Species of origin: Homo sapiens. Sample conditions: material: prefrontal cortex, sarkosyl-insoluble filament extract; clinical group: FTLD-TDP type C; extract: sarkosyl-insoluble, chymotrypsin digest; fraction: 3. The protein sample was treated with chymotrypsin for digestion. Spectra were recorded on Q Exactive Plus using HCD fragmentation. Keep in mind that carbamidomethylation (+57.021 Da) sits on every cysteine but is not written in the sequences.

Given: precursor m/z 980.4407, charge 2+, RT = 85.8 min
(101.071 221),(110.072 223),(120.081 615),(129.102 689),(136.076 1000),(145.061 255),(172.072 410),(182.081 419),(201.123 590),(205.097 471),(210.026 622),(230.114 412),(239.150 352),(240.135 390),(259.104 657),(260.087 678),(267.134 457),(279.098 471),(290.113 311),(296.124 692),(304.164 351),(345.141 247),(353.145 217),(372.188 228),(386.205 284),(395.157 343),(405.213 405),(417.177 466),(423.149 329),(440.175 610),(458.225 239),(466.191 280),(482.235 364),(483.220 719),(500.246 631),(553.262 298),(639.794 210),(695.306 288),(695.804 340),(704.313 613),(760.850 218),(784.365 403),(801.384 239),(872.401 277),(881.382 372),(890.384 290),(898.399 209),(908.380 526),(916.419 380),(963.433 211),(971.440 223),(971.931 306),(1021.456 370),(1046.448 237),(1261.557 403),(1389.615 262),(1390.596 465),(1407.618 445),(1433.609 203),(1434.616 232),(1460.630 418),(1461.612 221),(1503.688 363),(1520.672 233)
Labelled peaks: 182.081 [y1 +Y] | 296.124 [y2 +N] | 353.145 [y3 +G] | 440.175 [y4 +S] | 553.262 [y5 +I] | 1460.630 [y14] | 386.205 [b3 +QKE] | 500.246 [b4 +N] | 801.384 [b7 +PGF] | 916.419 [b8 +D] | 639.794 [b12^2] | 1407.618 [b13 +E] | 704.313 [b13^2] | 760.850 [b14^2 +I] | 279.098 [y2-17] | 423.149 [y4-17] | 239.150 [b2-18] | 240.135 [b2-17] | 482.235 [b4-18] | 483.220 [b4-17] | 784.365 [b7-17] | 898.399 [b8-18] | 1046.448 [b9-17] | 1261.557 [b12-17] | 1389.615 [b13-18] | 1390.596 [b13-17] | 695.306 [b13-18^2] | 695.804 [b13-17^2] | 1503.688 [b14-17] | 881.382 [b17-17^2] | 101.071 [a1] | 971.440 [precursor-18^2] | 971.931 [precursor-17^2] | 145.061 [internal SG] | 172.072 [internal GN] | 201.123 [internal IS] | 205.097 [internal GF] | 259.104 [internal SGN] | 345.141 [internal SGAE] | 372.188 [internal KEN] | 417.177 [internal PGFD] | 120.081 [imm F] | 136.076 [imm Y]
Ranked matches: {"QKENPGFDFSGAEISGNY": "almost certain"}
PTMs: none; Monoisotopic mass: 1958.8646 Da; Mass error: +1.1 ppm; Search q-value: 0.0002; Protein match: NudC domain-containing protein 2 (NUDCD2, Q8WVJ2); Protein positions: 128-145; Organism: Homo sapiens; Observed mass: 1958.867 Da